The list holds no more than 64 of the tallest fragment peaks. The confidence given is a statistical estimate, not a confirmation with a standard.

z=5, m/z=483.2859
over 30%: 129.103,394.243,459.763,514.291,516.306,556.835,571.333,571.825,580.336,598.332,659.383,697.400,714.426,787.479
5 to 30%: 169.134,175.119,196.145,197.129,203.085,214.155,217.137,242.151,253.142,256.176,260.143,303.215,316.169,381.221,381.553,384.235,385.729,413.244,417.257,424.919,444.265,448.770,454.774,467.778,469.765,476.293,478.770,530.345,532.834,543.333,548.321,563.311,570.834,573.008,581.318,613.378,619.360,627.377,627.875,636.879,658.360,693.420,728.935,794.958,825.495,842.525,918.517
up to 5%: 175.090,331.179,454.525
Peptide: RVQVDVKMAILQIMKELNKR
How sure: confident
Calculated monoisotopic mass: 2411.3869 Da
Mass error: +2.6 ppm
Share of listed intensity explained: 74%
Backbone bonds with an ion: 17 of 19
Taxon: Homo sapiens
Fragment matches: 571.83 (y9-NH3++) | 598.33 (b5+) | 516.31 (y8++) | 459.76 (y7++) | 659.38 (y5+) | 697.40 (b6+) | 514.29 (b9++) | 787.48 (y6+) | 580.34 (y9++) | 571.33 (y9-H2O++) | 394.24 (y6++) | 570.83 (b10++) | 918.52 (y7+) | 444.27 (internal KMAI) | 530.35 (y4+) | 175.12 (y1+) | 636.88 (y10++) | 384.24 (b3+) | 825.50 (b7+) | 469.77 (b8-H2O++) | 417.26 (y3+) | 242.15 (internal LQ) | 203.09 (internal MA) | 214.16 (internal LQ-CO) | 478.77 (b8++) | 627.88 (y10-H2O++) | 627.38 (b11++) | 385.73 (y6-NH3++) | 728.94 (y12++) | 316.17 (internal MAI) | 260.14 (internal KM) | 256.18 (b2+) | 303.22 (y2+) | 424.92 (y10+++) | 693.42 (y11++) | 331.18 (internal KMA) | 175.09 (internal MA-CO)

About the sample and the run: The analysed material came from Homo sapiens. Digested with trypsin. Fragmentation type: HCD.